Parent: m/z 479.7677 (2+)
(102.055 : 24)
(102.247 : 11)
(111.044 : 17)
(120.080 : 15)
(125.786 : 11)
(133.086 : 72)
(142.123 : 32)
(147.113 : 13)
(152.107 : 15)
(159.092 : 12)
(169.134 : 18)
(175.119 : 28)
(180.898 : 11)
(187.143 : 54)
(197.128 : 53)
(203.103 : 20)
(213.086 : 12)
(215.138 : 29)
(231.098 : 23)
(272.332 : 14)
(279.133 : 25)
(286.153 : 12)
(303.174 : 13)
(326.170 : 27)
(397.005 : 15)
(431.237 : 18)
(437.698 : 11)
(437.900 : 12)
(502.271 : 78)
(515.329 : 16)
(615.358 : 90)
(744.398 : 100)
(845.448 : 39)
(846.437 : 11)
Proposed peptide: LTELAQQR 98%
Mods: none
Theoretical neutral mass: 957.5243 Da
Intensity explained: 65%
Bonds covered: 7 of 7
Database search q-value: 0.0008
Fragment annotation:
(102.055 : 24) "imm(E)"
(102.247 : 11) "?"
(111.044 : 17) "?"
(120.080 : 15) "?"
(125.786 : 11) "?"
(133.086 : 72) "?"
(142.123 : 32) "?"
(147.113 : 13) "?"
(152.107 : 15) "?"
(159.092 : 12) "?"
(169.134 : 18) "?"
(175.119 : 28) "y1"
(180.898 : 11) "?"
(187.143 : 54) "a2"
(197.128 : 53) "b2-H2O"
(203.103 : 20) "internal-TE-CO"
(213.086 : 12) "internal-TE-H2O"
(215.138 : 29) "b2"
(231.098 : 23) "internal-TE"
(272.332 : 14) "?"
(279.133 : 25) "?"
(286.153 : 12) "y2-NH3"
(303.174 : 13) "y2"
(326.170 : 27) "b3-H2O"
(397.005 : 15) "?"
(431.237 : 18) "y3"
(437.698 : 11) "?"
(437.900 : 12) "?"
(502.271 : 78) "y4"
(515.329 : 16) "?"
(615.358 : 90) "y5"
(744.398 : 100) "y6"
(845.448 : 39) "y7"
(846.437 : 11) "?"

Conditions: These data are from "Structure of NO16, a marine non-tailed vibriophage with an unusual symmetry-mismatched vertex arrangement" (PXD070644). Species listed for the study: Vibrio anguillarum and Elsinorevirus NO16. Conditions of this sample: strain: NO16; material: purified virions; extract: S-Trap trypsin digestion; genome: MH730557. Protein digestion was performed with trypsin. The spectra come from Orbitrap Exploris 240, and fragmentation was by HCD.